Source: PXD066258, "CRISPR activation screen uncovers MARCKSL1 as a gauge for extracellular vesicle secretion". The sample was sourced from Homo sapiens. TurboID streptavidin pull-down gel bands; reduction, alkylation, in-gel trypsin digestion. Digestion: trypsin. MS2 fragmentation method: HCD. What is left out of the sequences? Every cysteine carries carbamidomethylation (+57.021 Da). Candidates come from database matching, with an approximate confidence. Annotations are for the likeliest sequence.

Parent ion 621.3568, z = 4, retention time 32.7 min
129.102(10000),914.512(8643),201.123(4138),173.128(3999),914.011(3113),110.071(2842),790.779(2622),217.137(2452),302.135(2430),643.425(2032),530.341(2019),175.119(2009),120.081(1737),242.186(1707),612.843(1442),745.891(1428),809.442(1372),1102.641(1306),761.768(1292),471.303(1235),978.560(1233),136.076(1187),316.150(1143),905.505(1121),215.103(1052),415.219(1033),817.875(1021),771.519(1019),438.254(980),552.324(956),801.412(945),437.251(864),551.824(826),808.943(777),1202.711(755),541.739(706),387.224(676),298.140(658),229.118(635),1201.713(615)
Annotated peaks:
- 175.119: y1
- 530.341: y5
- 643.425: y6
- 771.519: y7
- 1102.641: y10
- 551.824: y10(2+)
- 1201.713: y11
- 808.943: y15(2+)
- 914.011: y17(2+)
- 201.123: b2
- 316.150: b3
- 415.219: b4
- 905.505: y17-NH3(2+)
- 298.140: b3-H2O
- 173.128: a2
- 387.224: a4
- 302.135: int. SDV
- 552.324: y10(2+)+i
- 809.442: y15(2+)+i
- 1202.711: y11+i
Potential peptides:
1) LSDVLKPLTDAQVEAMKLGAVKR 0.99
PTMs: none; Theoretical neutral mass: 2481.3989 Da; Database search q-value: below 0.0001; Protein match: Symplekin (SYMPK, Q92797); Neutral mass: 2481.398 Da; Order not shown by the fragments: L1-S2, L5-K6, P7-L8, T9-Q12, E14-M16, G19-K22